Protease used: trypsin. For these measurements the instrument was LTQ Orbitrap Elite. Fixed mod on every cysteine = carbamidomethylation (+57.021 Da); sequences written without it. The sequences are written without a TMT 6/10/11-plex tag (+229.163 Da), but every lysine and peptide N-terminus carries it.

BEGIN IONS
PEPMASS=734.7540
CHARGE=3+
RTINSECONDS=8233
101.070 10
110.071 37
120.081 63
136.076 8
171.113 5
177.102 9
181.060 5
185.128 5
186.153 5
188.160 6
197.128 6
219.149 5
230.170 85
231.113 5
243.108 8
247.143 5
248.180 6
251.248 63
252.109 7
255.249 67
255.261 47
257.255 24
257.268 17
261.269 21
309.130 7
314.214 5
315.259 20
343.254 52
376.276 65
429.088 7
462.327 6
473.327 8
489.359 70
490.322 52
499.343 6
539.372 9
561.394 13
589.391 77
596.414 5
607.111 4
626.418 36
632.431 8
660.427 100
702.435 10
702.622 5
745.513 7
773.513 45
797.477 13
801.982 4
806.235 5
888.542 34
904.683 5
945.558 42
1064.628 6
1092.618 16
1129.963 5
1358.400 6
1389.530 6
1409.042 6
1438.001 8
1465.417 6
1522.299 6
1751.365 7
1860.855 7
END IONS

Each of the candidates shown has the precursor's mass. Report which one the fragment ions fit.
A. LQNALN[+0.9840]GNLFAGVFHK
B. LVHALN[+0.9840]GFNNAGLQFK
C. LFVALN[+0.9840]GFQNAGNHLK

It's C: LFVALN[+0.9840]GFQNAGNHLK.

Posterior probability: 0.99
Fragment assignments: 101.070 [Imm-Q], 110.071 [Imm-H], 120.081 [Imm-F], 171.113 [int VA], 185.128 [int AL], 219.149 [int FV-28], 230.170 [intact tag], 243.108 [int QN], 247.143 [int FV], 252.109 [int NH], 309.130 [int GNH], 315.259 [a_1], 343.254 [b_1], 376.276 [y_1], 462.327 [a_2], 489.359 [y_2], 490.322 [b_2], 561.394 [a_3], 589.391 [b_3], 626.418 [y_3], 632.431 [a_4], 660.427 [b_4], 745.513 [a_5], 773.513 [b_5], 797.477 [y_5], 888.542 [b_6], 945.558 [b_7], 1064.628 [a_8], 1092.618 [b_8]